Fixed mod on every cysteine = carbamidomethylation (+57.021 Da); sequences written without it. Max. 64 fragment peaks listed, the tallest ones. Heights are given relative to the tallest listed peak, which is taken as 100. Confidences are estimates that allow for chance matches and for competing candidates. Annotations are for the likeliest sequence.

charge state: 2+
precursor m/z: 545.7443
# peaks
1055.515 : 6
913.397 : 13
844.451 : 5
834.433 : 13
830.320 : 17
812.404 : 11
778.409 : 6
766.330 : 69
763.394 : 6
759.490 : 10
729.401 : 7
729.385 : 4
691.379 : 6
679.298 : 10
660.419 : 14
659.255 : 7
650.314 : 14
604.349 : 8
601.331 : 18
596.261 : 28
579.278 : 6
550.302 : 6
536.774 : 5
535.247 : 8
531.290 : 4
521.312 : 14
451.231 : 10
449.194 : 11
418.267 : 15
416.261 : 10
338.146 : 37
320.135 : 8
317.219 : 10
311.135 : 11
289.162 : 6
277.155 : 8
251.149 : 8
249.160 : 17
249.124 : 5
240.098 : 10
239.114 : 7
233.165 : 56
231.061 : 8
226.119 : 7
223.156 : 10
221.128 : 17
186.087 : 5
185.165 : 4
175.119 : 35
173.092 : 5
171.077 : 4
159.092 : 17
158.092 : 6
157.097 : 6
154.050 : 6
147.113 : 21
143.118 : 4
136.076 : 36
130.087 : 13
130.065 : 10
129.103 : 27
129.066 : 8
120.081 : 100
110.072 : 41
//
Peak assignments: imm(F) 120.081, y6-CH4SO 766.330, a2 233.165, y1 175.119, y4 596.261, y7-CH4SO 913.397, y3 449.194, y5-CH4SO 679.298, y1-NH3 158.092, y2 289.162
Top candidate: LFSM[Oxidation]FCNR (confidence 0.99)
Modified residues: oxidation on M4; Molecular formula: C47H71N13O13S2; Precursor error: +0.4 ppm; Matched intensity: 36%; Bonds covered: 4 of 7; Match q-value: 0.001; Neutral mass: 1089.474 Da; Residues whose order the peaks leave open: L1-M4

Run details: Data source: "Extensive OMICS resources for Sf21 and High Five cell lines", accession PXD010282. Species in the dataset: Spodoptera frugiperda and Trichoplusia ni. Proteins were proteolysed with trypsin. Fragments with a clear isotope pattern were recalculated as singly charged ions.